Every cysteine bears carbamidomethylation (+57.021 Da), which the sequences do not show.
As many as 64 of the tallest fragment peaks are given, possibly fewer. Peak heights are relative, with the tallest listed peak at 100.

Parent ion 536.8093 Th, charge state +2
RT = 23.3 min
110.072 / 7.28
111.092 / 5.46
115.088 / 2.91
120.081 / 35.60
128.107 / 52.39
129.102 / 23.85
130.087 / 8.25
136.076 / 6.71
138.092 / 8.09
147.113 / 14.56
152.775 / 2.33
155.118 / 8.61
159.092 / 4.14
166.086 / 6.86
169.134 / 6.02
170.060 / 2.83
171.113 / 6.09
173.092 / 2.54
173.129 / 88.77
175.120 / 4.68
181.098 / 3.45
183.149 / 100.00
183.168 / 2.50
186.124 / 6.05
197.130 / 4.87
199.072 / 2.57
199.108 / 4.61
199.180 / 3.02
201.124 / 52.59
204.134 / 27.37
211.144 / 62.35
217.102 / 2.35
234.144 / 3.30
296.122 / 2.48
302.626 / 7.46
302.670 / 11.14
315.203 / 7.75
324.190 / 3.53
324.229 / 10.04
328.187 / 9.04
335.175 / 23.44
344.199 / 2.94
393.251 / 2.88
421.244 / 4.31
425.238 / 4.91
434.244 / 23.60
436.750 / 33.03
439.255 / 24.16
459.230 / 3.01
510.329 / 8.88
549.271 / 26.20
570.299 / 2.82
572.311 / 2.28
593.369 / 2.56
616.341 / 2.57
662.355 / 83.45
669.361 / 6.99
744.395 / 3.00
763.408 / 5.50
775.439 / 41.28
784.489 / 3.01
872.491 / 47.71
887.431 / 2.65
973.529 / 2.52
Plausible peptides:
* VTPLLDVMGK (confidence 99%)
Modified residues: none | Mass error: +3.9 ppm | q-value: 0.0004 | Taxon: Brachypodium distachyon | Measured neutral mass: 1071.604 Da
Assigned peaks: 129.102: y1-H2O; 130.087: y1-NH3; 147.113: y1; 171.113: TP-CO internal; 173.129: a2; 181.098: TP-H2O internal; 183.149: PL-CO internal; 186.124: y2-H2O; 199.108: TP internal; 201.124: b2; 204.134: y2; 211.144: PL internal; 324.229: PLL internal; 328.187: LDV internal; 335.175: y3; 393.251: b4-H2O; 434.244: y4; 436.750: y8++; 439.255: PLLD internal; 459.230: LDVM internal; 549.271: y5; 662.355: y6; 669.361: PLLDVM internal; 775.439: y7; 872.491: y8

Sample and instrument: Sample organism: Brachypodium distachyon. Recorded for this sample: material: leaf; health: healthy; extract: co-immunoprecipitation eluate, in-gel trypsin digest. Peptides were generated by digestion with trypsin. Data were collected with HCD fragmentation on Q Exactive HF.